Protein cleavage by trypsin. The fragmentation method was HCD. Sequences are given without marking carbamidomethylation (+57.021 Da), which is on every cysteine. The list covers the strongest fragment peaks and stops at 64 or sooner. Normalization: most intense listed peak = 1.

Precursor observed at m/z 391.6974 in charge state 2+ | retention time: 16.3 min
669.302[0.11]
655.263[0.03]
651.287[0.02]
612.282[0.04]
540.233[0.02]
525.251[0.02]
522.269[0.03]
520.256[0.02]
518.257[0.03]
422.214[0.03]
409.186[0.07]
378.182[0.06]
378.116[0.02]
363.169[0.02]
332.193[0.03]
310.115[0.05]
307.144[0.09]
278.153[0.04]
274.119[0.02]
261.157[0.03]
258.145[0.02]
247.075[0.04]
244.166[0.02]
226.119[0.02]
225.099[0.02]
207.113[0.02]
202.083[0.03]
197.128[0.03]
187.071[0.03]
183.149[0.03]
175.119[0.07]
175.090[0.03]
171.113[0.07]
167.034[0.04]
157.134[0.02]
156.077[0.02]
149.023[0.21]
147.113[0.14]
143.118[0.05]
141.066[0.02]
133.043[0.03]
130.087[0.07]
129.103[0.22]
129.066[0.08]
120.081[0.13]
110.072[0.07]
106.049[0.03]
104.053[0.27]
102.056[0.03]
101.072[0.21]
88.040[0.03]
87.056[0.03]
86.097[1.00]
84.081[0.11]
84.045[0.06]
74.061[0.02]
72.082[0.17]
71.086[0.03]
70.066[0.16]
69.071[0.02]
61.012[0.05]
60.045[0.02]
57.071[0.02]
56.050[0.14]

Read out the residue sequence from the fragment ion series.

Converting the precursor at m/z 391.6974 (2+) to neutral mass gives 781.380 Da.

y ladder as read from the C-terminus, with water plus a proton (19.018) as the base:
y1 147.113: +128.095 = K
y2 307.144: +160.031 = C(+57.02)
y3 378.182: +71.038 = A
y4 525.251: +147.069 = F
y5 612.282: +87.031 = S
y6 669.302: +57.020 = G
Difference between MH+ and the last y ion: 113.09 = L/I

b ladder (N-terminus first), start = proton (1.007):
b2 171.113: +170.106 = a gap that fits A + V, or G + L/I (order open)
b3 258.145: +87.032 = S

The matched peptide is LGSFACK, calculated mass 781.379 Da. The masses do not tell L from I, so that choice is not read from the ladders.

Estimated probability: 99%
Marked peaks: 60.045 [Imm-S]; 84.081 [Imm-K-NH3]; 86.097 [Imm-L/I]; 120.081 [Imm-F]; 129.103 [y1-H2O+]; 130.087 [y1-NH3+]; 133.043 [Imm-C(cam)]; 143.118 [a2+]; 147.113 [y1+]; 171.113 [b2+]; 258.145 [b3+]; 307.144 [y2+]; 363.169 [int(GSFA)]; 378.182 [y3+]; 525.251 [y4+]; 612.282 [y5+]; 651.287 [y6-H2O+]; 669.302 [y6+]